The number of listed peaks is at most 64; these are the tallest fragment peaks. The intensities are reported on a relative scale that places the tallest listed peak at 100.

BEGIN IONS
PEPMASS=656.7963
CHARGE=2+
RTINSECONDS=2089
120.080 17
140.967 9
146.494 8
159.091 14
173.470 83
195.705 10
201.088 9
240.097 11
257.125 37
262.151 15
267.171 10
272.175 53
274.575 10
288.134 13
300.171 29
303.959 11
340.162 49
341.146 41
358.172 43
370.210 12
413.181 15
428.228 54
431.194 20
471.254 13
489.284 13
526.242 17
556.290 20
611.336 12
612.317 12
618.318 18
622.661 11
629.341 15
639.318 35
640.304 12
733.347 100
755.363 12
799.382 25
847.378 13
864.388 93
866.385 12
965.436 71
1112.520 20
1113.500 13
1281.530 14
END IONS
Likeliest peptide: EAFTMDENLSR
Certainty: near certain
Competing matches: nothing close
Modifications: none | Formula: C54H85N15O21S | Theoretical neutral mass: 1311.5765 Da | Error: +1.2 ppm | Explained intensity: 37% | Cleavages seen: 7 of 10 | Protein's organism: Schizosaccharomyces japonicus
Matched peaks: 733.347 is y6, 864.388 is y7, 965.436 is y8, 358.172 is y6-H2O++, 1112.520 is y9, 431.194 is b4-H2O, 618.318 is y5, 120.080 is immonium F, 262.151 is y2, 489.284 is y4, 201.088 is b2

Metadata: The specimen is from Schizosaccharomyces japonicus. Sample conditions: material: vegetative cells; genotype: Pab2-TurboID fusion; treatment: bait: Pab2-TurboID proximity labeling; extract: streptavidin enrichment of biotinylated proteins. Digestion enzyme: trypsin. For these measurements the instrument was Orbitrap Fusion and fragmentation was done by HCD.